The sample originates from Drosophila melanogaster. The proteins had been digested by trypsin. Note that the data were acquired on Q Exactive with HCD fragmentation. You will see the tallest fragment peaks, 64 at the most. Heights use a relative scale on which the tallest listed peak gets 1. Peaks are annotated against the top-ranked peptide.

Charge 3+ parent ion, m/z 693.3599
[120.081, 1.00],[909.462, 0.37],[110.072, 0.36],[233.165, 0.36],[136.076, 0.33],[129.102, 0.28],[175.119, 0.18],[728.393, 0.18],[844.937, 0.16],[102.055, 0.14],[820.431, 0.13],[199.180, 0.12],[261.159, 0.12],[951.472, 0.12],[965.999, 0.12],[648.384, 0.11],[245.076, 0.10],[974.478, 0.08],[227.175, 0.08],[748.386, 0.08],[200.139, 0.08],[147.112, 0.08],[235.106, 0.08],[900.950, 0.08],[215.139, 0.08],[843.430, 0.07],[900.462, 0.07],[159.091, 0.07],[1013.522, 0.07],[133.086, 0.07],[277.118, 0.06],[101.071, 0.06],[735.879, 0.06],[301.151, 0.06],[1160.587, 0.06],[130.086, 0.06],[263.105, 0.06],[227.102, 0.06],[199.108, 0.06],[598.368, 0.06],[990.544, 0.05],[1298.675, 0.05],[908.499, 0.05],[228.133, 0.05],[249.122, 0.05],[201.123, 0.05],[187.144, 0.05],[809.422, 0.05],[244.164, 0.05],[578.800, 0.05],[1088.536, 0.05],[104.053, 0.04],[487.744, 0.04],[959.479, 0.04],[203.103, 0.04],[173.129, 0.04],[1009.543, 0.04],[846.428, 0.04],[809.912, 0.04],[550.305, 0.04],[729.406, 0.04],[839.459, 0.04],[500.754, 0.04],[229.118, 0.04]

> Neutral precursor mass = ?
2077.058 Da, where the mass equals 3 times (m/z − 1.00728).

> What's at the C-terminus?
R = arginine.

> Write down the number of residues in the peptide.
17 residues in total.

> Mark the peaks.
E immonium at 102.055; M immonium at 104.053; H immonium at 110.072; F immonium at 120.081; Y immonium at 136.076; y1 at 175.119; a2 at 233.165; internal-AY at 235.106; b2 at 261.159; y5 at 648.384; y13(2+) at 809.422; y7 at 820.431; y14(2+) at 844.937; y15-H2O(2+) at 900.462; y15-NH3(2+) at 900.950; y15(2+) at 909.462; y8 at 951.472; y16(2+) at 965.999; b8 at 990.544; y9 at 1088.536; y11 at 1298.675

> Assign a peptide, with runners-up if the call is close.
FLEAYRPIHMGDNFIVR 0.99

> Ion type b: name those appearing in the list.
b2 and b8.

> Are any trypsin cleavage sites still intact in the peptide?
No missed cleavages.